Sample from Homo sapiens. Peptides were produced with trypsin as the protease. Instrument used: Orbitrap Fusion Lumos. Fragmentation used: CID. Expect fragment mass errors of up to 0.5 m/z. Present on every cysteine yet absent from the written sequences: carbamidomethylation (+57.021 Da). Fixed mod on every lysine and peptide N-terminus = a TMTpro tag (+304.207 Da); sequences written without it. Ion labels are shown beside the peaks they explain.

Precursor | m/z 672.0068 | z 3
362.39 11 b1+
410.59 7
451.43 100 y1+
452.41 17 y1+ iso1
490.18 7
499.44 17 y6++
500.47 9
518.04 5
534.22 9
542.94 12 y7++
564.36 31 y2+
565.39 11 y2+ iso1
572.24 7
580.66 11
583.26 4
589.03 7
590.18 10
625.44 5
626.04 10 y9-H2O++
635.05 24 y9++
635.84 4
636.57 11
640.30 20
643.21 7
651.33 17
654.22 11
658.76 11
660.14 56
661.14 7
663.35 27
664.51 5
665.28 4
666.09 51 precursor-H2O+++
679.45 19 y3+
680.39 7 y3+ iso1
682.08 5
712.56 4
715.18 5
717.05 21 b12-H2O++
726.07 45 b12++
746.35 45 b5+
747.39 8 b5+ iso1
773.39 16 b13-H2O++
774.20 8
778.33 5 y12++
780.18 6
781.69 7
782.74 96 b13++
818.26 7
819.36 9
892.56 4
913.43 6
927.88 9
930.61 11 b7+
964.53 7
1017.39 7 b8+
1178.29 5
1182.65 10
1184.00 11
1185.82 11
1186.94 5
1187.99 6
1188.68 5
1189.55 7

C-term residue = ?
That is lysine (K).

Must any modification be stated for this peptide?
No, none to report.

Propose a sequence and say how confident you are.
1. GPDGDPSSCGTDLK [confident]